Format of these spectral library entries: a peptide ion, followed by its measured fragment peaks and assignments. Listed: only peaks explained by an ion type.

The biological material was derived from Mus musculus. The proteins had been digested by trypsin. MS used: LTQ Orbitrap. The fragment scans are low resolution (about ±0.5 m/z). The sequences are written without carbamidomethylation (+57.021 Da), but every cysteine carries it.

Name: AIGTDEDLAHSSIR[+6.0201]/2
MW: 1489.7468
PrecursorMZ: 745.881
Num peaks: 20
381.32 10 y3
468.29 22 y4
569.10 7 b6-H2O
605.44 43 y5
625.42 13 y11++
644.95 24 y12-H2O++
653.83 85 y12++
676.37 34 y6
684.16 9 b7-H2O
710.46 7 y13++
736.73 100 prec-H2O++
771.48 6 y7-H2O
789.49 20 y7
868.37 7 b9-H2O
904.59 22 y8
1023.61 15 b10
1033.40 24 y9
1110.58 12 b11
1148.56 21 y10
1306.40 15 y12
Confidence: 99%

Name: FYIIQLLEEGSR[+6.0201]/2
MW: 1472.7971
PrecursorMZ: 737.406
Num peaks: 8
583.26 100 y5
778.41 45 b6
891.50 70 b7
937.50 71 y8
1020.66 42 b8
1050.67 41 y9
1163.75 41 y10
1206.50 38 b10
Confidence: 99%

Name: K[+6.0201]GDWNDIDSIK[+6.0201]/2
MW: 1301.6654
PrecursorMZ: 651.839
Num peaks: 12
353.29 21 y3
581.34 28 y5
643.13 100 prec-H2O++
696.38 8 y6
705.29 8 b6-NH3
722.46 34 b6
835.48 8 b7
950.51 41 b8
996.62 14 y8
1132.64 8 b10-H2O
1150.56 25 b10
1168.55 43 y10
Confidence: 99%